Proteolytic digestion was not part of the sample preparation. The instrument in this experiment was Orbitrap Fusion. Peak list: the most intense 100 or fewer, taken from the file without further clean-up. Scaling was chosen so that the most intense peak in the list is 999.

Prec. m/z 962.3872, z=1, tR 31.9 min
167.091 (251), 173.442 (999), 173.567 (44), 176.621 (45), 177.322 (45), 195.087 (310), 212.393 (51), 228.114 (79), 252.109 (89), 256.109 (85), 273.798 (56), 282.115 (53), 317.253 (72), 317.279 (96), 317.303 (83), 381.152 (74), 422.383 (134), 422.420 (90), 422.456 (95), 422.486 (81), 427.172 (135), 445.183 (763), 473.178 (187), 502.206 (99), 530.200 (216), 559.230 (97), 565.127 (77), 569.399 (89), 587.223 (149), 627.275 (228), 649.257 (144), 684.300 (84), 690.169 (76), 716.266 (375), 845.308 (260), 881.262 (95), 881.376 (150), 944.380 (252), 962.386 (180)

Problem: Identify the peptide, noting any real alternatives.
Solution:
1. YDGHGGEEV (secure, 99%)

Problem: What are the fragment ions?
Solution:
252.11  int. GHG
381.15  int. HGGE
445.18  a4
473.18  b4
502.21  a5
530.20  b5
559.23  a6
587.22  b6
627.28  y6
684.30  y7
716.27  b7
845.31  b8
944.38  parent-H2O
962.39  parent

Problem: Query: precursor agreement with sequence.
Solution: By calculation the m/z is 962.3850, which means an error of +2.3 ppm.

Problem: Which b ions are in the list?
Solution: b4, b5, b6, b7 and b8.

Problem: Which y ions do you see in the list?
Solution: y6 and y7.

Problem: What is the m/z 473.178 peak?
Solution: The peak at m/z 473.178 is assigned to b4, which represents the first 4 residues (YDGH), charge 1+.